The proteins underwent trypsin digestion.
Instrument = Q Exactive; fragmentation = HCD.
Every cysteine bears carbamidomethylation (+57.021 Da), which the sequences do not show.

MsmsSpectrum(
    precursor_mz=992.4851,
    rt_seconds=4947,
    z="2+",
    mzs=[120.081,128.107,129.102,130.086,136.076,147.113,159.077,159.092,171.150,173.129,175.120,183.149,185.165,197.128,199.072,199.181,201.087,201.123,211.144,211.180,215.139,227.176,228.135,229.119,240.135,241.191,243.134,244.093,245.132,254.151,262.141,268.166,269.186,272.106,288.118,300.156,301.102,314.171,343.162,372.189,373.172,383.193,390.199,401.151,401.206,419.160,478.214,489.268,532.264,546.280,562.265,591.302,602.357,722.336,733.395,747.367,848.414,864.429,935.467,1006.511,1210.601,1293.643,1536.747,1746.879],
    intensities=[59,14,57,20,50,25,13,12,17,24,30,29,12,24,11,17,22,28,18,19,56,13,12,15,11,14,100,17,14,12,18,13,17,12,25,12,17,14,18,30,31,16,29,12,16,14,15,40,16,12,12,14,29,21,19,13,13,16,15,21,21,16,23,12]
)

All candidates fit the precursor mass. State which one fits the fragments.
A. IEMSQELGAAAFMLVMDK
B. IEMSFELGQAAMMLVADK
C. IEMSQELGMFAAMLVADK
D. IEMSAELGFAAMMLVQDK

IEMSAELGFAAMMLVQDK (D).

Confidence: 99%
Matched peaks: 147.113 [y1], 262.141 [y2], 390.199 [y3], 489.268 [y4], 602.357 [y5], 733.395 [y6], 864.429 [y7], 935.467 [y8], 1006.511 [y9], 1210.601 [y11], 243.134 [b2], 129.102 [y1-H2O], 130.086 [y1-NH3], 372.189 [y3-H2O], 373.172 [y3-NH3], 215.139 [a2], 288.118 [internal SAE], 300.156 [internal ELG], 314.171 [internal AEL], 343.162 [internal VQD], 401.206 [internal SAEL], 419.160 [internal EMSA], 120.081 [imm. F]